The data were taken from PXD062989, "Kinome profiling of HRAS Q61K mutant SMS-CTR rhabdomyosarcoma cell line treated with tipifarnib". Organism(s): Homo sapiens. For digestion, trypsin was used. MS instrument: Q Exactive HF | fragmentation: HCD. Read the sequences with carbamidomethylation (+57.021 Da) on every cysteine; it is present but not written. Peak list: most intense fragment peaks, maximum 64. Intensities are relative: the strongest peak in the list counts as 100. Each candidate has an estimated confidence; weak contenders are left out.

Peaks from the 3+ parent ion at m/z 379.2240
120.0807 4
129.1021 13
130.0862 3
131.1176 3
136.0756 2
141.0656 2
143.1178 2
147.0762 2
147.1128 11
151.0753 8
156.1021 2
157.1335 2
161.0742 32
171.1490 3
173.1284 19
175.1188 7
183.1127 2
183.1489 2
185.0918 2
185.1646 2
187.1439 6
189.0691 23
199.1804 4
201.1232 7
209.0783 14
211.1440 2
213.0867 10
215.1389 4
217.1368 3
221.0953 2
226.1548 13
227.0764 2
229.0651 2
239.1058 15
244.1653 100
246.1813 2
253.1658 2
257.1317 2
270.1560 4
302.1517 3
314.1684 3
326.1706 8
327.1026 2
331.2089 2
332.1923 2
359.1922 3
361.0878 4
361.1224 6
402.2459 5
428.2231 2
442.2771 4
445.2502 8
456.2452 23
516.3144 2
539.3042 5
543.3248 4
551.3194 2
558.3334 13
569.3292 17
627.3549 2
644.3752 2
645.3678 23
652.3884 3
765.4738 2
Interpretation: LQEILHGAVR
Assignment confidence: 0.75
Alternatives: none
Observed mass: 1134.650 Da
Peak identities:
y1: 175.1188
y5++: 270.1560
y4: 402.2459
y5: 539.3042
y6: 652.3884
y7: 765.4738